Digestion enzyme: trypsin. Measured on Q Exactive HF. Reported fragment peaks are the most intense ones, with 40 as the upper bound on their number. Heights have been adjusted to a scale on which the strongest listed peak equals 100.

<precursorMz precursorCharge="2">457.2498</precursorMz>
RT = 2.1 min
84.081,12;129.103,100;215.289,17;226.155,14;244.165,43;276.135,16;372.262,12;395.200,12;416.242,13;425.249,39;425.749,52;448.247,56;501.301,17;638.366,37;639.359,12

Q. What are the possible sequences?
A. M(+15.99)KHEKPK (confidence 99%)

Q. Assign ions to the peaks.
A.
mz,ion
84.081,immonium K-NH3
129.103,y(1)-H2O
226.155,y(2)-H2O
244.165,y(2)
276.135,b(2)
372.262,y(3)
395.200,internal KHE
425.249,p-CH4SO^2
448.247,p-H2O^2
501.301,y(4)
638.366,y(5)

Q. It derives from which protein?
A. dolichyl-diphosphooligosaccharide--protein glycotransferase (100117025, A0A7M7G2K4), residues 499 to 505.